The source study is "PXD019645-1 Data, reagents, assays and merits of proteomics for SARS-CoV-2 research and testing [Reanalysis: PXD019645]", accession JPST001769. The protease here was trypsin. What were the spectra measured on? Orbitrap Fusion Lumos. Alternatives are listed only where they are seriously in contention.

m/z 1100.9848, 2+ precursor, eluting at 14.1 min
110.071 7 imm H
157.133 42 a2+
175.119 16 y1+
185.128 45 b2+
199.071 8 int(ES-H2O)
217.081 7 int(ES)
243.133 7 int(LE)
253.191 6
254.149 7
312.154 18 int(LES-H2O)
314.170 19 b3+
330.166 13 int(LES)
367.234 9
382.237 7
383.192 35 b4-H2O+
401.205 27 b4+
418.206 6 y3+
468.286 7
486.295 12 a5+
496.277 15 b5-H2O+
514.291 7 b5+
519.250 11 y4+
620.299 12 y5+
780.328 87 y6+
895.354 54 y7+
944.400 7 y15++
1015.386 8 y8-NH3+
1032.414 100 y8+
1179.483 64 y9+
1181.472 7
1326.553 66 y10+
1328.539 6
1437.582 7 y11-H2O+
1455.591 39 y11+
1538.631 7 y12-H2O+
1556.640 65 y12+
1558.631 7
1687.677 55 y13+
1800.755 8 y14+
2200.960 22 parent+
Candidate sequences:
* ALESLMTEFFHDC(cam)TTNER: 0.99
Theoretical neutral mass: 2199.9565 Da | Precursor mass error: -0.7 ppm | Share of listed intensity explained: 94% | Bonds covered: 15 of 17 | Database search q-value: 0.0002 | Precursor neutral mass: 2199.955 Da | Stretches of unproven order: A1-L2, N16-E17